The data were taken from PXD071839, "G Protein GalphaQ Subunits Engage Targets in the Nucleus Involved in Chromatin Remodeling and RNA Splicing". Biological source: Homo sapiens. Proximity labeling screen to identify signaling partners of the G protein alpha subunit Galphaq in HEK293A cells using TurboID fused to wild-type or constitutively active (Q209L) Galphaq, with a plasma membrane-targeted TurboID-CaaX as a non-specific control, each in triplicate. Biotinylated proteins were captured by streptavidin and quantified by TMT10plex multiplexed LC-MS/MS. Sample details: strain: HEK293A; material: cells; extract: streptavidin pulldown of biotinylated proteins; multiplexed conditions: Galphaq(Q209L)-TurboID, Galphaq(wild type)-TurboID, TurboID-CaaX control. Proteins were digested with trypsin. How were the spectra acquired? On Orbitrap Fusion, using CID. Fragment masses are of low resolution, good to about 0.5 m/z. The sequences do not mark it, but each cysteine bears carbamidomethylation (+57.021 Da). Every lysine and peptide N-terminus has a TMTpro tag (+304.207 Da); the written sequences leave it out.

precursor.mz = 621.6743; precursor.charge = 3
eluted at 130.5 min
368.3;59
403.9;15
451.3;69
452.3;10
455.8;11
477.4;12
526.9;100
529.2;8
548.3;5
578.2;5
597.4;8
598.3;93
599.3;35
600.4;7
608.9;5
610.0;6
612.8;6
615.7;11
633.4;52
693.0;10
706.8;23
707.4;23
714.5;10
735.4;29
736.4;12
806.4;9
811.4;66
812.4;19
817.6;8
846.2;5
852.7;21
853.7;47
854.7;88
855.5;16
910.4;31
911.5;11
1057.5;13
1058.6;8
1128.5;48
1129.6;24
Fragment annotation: y1 +K at 451.3, y2 +F at 598.3, y3 +H at 735.4, y3^2 at 368.3, y4 +A at 806.4, y4^2 at 403.9, y5^2 +F at 477.4, y6^2 +V at 526.9, y9^2 +YPD at 714.5, b4 at 811.4, b5 +V at 910.4, b5^2 at 455.8, b6 +F at 1057.5, b6^2 at 529.2, b7 +A at 1128.5, b9^2 +HF at 706.8, precursor-18^3 at 615.7, y1 M+1 at 452.3, y3 M+1 at 736.4, b4 M+1 at 812.4, b5 M+1 at 911.5, b6 M+1 at 1058.6, b7 M+1 at 1129.6
Top hit: MYPDVFAHFK - 99%
Calculated monoisotopic mass: 1862.0046 Da; Error: -1.9 ppm; Share of listed intensity explained: 66%; Source protein: Pyruvate carboxylase, mitochondrial (PC, P11498); Protein positions: 1012-1021; Precursor neutral mass: 1862.001 Da; Termini: one end was not made by the enzyme; Order not fixed by the main ion series: Y2-D4